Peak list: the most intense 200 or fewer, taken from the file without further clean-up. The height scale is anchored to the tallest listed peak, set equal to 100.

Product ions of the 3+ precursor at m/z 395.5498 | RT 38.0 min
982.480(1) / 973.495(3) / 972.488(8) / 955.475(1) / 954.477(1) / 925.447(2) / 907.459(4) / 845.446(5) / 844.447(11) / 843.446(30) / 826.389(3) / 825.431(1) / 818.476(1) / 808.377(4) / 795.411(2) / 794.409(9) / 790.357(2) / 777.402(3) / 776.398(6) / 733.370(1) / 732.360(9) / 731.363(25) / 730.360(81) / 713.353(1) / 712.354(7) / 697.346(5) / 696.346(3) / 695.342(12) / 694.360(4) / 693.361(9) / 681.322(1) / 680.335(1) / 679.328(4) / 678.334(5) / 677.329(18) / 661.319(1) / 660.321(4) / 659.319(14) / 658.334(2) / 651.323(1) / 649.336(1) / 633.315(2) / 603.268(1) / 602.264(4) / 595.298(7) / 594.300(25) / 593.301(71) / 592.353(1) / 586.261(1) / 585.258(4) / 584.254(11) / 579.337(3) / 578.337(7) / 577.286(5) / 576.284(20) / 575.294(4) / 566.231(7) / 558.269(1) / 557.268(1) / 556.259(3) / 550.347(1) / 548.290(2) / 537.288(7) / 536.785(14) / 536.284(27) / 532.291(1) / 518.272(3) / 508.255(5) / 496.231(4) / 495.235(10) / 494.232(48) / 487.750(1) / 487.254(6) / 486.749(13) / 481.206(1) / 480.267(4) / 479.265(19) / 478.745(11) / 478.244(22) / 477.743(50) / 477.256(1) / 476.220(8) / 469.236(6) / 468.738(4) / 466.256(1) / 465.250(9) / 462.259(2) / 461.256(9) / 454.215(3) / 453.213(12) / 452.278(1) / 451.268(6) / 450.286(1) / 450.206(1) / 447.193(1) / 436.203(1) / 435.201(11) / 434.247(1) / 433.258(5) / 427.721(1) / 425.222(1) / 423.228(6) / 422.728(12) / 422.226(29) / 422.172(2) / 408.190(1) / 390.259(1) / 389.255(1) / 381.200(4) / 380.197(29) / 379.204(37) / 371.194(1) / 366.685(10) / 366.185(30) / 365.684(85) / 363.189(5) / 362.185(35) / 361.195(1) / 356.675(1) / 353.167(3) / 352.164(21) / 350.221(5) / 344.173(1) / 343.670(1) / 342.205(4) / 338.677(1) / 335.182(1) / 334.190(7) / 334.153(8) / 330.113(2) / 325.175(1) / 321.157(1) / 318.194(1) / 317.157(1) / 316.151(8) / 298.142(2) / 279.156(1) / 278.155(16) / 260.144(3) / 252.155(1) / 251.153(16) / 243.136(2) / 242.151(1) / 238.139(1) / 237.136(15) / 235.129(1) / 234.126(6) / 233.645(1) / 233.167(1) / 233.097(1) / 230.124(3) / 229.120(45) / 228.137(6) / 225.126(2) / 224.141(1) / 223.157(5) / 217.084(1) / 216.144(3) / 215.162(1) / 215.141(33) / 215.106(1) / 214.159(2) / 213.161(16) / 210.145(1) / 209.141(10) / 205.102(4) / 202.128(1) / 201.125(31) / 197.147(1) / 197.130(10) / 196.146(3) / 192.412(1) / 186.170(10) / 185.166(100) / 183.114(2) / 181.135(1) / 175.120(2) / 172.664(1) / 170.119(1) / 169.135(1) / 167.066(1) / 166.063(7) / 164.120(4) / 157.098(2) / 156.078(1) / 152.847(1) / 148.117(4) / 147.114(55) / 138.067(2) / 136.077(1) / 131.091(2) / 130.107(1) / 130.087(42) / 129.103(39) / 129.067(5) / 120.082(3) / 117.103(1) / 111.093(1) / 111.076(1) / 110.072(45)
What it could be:
* LVQ(+0.98)IHVDTMK [99%]
Modifications: deamidation on Q3; Molecular formula: C52H89N13O16S; Precursor neutral mass: 1183.628 Da
Assigned peaks: 110.072 imm. H | 111.076 imm. H M+1 | 129.103 y1-H2O | 130.087 y1-NH3 | 130.107 y1-H2O M+1 | 131.091 y1-NH3 M+1 | 147.114 y1 | 148.117 y1 M+1 | 185.166 a2 | 186.170 a2 M+1 | 201.125 int VQ(+0.98)-CO | 202.128 int VQ(+0.98)-CO M+1 | 205.102 int TM-CO | 209.141 int HV-CO | 210.145 int HV-CO M+1 | 213.161 b2 | 215.106 int VD | 215.141 int Q(+0.98)I-CO | 216.144 int Q(+0.98)I-CO M+1 | 217.084 int DT | 223.157 int IH-CO | 229.120 int VQ(+0.98) | 230.124 int VQ(+0.98) M+1 | 233.097 int TM | 237.136 int HV | 238.139 int HV M+1 | 243.136 int Q(+0.98)I | 251.153 int IH | 252.155 int IH M+1 | 260.144 y2-H2O | 278.155 y2 | 279.156 y2 M+1 | 298.142 int VDT-H2O | 316.151 int VDT | 317.157 int VDT M+1 | 325.175 b3-NH3 | 342.205 b3 | 350.221 int IHV | 352.164 int HVD | 353.167 int HVD M+1 | 356.675 y6-H2O 2+ | 361.195 y3-H2O | 365.684 y6 2+ | 366.185 y6 2+ M+1 | 366.685 y6 2+ M+2 | 379.204 y3 | 380.197 int Q(+0.98)IH | 381.200 int Q(+0.98)IH M+1 | 422.226 y7 2+ | 422.728 y7 2+ M+1 | 423.228 y7 2+ M+2 | 447.193 int VDTM | 453.213 int HVDT | 454.215 int HVDT M+1 | 465.250 int IHVD | 466.256 int IHVD M+1 | 476.220 y4-H2O | 477.743 y8-H2O 2+ | 478.244 y8-H2O 2+ M+1 | 478.745 y8-H2O 2+ M+2 | 479.265 int VQ(+0.98)IH | 480.267 int VQ(+0.98)IH M+1 | 486.749 y8 2+ | 487.254 y8 2+ M+1 | 494.232 y4 | 495.235 y4 M+1 | 536.284 y9 2+ | 536.785 y9 2+ M+1 | 537.288 y9 2+ M+2 | 575.294 y5-H2O | 592.353 b5 | 593.301 y5 | 594.300 y5 M+1 | 595.298 y5 M+2 | 712.354 y6-H2O | 713.353 y6-H2O M+1 | 730.360 y6 | 731.363 y6 M+1 | 732.360 y6 M+2 | 825.431 y7-H2O | 843.446 y7 | 844.447 y7 M+1 | 845.446 y7 M+2 | 954.477 y8-H2O | 955.475 y8-H2O M+1 | 972.488 y8 | 973.495 y8 M+1

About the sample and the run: organism=Homo sapiens. The peptides come from proteins digested with trypsin. Fragmentation | HCD.